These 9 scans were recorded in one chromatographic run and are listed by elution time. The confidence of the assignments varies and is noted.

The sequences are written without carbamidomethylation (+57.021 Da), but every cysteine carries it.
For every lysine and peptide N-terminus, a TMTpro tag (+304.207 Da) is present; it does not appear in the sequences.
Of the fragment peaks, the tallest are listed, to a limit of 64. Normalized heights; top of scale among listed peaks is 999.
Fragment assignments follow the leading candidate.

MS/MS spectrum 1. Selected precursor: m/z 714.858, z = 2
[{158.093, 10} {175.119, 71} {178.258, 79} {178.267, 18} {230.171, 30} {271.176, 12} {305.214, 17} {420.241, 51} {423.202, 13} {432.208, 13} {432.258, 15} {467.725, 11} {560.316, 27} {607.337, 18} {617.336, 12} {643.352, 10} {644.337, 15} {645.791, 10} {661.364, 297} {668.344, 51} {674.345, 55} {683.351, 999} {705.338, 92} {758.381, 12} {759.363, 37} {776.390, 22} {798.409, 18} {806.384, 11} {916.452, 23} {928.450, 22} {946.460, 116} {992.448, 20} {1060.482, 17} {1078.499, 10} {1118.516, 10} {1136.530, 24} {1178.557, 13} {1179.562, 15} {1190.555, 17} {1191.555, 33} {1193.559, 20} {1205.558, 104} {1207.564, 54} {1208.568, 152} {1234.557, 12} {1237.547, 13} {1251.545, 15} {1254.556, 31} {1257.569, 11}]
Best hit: no peptide assigned

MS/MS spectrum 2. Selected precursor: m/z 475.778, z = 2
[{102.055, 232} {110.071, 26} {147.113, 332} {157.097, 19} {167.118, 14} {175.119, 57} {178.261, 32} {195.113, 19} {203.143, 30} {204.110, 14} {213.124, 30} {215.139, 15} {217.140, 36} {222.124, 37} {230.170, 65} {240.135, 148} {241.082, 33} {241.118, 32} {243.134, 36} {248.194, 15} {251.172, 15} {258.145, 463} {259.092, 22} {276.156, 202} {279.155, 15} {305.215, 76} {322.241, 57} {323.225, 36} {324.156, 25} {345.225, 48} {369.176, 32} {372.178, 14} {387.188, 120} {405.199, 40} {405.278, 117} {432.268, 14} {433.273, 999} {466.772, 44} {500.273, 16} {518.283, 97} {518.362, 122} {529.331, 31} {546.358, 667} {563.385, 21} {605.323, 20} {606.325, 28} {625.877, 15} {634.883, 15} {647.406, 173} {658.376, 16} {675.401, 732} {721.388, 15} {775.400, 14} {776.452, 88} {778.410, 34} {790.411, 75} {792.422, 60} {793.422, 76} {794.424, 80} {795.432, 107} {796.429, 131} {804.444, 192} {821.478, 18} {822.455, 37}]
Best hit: no reliable match

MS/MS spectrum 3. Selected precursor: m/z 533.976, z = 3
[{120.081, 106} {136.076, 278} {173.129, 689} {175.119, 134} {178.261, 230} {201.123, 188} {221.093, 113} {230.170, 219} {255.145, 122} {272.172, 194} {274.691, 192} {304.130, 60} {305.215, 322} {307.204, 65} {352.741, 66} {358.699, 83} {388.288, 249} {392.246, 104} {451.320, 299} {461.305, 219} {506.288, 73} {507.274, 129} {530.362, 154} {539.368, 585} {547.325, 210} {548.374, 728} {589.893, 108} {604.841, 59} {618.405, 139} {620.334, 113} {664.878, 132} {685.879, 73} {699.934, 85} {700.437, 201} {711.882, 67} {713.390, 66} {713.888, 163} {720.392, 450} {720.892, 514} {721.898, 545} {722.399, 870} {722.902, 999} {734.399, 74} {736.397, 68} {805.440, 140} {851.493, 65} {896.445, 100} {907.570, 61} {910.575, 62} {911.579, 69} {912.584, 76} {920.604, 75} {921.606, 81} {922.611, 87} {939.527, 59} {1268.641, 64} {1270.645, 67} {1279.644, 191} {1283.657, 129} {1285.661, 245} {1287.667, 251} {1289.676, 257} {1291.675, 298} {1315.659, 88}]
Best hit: unknown

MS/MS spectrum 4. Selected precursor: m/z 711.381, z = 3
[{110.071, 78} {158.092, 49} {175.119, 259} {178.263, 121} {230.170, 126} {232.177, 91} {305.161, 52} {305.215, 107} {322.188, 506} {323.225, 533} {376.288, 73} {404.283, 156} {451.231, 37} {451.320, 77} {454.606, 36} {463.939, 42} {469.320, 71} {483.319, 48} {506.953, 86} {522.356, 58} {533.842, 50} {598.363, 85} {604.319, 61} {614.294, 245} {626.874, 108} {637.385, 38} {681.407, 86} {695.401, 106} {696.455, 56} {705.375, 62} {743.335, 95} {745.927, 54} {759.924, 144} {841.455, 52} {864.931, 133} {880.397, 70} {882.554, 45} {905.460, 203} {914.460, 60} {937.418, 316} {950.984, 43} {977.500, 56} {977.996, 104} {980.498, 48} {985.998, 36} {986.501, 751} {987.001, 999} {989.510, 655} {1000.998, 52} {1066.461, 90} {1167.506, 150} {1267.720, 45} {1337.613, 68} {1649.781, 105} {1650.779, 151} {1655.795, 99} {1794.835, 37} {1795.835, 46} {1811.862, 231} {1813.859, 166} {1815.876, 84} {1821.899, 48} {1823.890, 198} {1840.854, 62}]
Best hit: unknown

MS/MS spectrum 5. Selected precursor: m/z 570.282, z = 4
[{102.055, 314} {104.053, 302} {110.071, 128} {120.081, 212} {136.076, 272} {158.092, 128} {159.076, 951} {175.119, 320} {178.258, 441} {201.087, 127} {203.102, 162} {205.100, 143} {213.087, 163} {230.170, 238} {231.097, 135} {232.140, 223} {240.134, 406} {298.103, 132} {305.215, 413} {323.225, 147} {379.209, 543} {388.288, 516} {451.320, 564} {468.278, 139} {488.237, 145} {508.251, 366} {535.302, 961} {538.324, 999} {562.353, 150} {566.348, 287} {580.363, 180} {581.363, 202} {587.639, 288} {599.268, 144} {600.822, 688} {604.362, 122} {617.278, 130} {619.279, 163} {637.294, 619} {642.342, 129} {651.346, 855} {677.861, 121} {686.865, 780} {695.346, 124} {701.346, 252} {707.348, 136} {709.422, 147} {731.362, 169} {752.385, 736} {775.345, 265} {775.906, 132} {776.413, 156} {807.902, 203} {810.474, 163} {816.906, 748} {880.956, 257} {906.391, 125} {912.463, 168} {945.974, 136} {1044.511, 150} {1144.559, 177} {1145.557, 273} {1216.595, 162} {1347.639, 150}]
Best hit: no reliable match

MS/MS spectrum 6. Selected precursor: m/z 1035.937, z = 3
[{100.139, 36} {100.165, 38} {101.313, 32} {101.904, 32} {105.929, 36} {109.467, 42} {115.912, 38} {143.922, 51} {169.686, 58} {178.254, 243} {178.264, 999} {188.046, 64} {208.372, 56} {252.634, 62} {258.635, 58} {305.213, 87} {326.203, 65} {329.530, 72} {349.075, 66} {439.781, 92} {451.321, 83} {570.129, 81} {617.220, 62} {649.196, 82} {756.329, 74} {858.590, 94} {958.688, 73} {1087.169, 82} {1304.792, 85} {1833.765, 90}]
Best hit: unassigned

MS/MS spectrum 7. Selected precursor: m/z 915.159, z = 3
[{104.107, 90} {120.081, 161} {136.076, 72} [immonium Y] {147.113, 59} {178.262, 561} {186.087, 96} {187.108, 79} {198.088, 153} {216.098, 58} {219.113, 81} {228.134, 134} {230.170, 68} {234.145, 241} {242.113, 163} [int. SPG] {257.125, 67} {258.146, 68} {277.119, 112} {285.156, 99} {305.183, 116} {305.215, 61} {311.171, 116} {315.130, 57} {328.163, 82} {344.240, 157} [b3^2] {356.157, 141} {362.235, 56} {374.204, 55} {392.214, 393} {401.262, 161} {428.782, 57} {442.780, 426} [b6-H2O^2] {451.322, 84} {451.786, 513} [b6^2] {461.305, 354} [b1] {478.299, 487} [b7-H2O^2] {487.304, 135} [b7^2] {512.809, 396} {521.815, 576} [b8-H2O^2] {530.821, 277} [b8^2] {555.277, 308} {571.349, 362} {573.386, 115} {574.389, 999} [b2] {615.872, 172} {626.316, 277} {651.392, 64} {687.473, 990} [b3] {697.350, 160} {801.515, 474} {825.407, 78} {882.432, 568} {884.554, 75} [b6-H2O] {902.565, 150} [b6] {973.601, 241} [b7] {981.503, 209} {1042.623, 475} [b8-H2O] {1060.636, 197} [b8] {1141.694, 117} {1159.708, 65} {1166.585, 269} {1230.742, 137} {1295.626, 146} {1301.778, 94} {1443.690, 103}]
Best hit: RLLGSAASSPGYQSSYQVGINQR
How sure: long shot, 30%
Alternative assignments: -

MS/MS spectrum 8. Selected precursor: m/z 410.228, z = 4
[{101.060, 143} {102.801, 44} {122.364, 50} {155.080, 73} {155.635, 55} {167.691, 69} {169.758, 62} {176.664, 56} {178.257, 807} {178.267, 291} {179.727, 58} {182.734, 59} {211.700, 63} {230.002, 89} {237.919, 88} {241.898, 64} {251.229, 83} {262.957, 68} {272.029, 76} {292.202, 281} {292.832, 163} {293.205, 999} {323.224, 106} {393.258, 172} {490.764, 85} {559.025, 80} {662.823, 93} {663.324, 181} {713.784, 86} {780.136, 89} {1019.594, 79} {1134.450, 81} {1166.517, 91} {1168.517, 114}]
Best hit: no peptide assigned

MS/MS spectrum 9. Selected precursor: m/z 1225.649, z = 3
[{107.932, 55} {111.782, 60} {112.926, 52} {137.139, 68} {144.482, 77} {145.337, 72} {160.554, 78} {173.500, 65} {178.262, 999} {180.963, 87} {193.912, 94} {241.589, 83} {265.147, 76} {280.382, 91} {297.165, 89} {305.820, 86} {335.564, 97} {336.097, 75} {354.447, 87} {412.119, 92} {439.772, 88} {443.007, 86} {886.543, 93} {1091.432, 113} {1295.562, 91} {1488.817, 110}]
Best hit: unknown

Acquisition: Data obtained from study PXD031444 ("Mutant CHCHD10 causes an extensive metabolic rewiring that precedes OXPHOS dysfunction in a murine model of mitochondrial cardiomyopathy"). Species of origin: Mus musculus. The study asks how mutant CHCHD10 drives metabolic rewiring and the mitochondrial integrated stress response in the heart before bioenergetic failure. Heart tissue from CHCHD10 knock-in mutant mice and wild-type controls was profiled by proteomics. The sample: material: heart. Protease used: trypsin. Instrument = Orbitrap Fusion Lumos; fragmentation = HCD.